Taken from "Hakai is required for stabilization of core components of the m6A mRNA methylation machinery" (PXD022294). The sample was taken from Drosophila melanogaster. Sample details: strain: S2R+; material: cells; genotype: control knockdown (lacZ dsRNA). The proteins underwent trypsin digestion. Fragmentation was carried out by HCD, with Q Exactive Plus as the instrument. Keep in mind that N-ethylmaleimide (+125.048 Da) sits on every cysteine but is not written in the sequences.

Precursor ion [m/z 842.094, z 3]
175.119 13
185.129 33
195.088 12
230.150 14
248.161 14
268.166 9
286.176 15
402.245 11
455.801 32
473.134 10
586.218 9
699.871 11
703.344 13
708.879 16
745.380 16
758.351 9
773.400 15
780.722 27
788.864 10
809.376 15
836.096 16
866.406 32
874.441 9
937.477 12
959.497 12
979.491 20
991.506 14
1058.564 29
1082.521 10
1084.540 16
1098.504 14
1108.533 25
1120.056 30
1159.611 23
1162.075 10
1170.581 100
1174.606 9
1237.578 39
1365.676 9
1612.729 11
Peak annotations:
| m/z | ion |
|---|---|
| 248.161 | y2 +TK |
| 703.344 | y5 +CNL |
| 866.406 | y6 +Y |
| 979.491 | y7 +L |
| 1108.533 | y8 +E |
| 1237.578 | y9 +E |
| 1365.676 | y10 +K |
| 991.506 | y15^2 |
| 1084.540 | y17^2 +AD |
| 1120.056 | y18^2 +A |
| 1170.581 | y19^2 +T |
| 780.722 | y19^3 |
| 185.129 | b2 +AI |
| 286.176 | b3 +T |
| 959.497 | b9 |
| 1058.564 | b10 +V |
| 1159.611 | b11 +T |
| 708.879 | b13^2 +KE |
| 773.400 | b14^2 +E |
| 1082.521 | b18^2 |
| 230.150 | y2-H2O |
| 1162.075 | y19-NH3^2 |
| 268.166 | b3-H2O |
| 699.871 | b13-H2O^2 |
| 836.096 | precursor-H2O^3 |
First choice: AITAADRPYVTKEELYCNLTK
P(correct): 0.99
Monoisotopic mass: 2523.2679 Da | Matched intensity: 74% | Bond coverage: 14 of 20 | Taxon: Drosophila melanogaster | Neutral mass: 2523.260 Da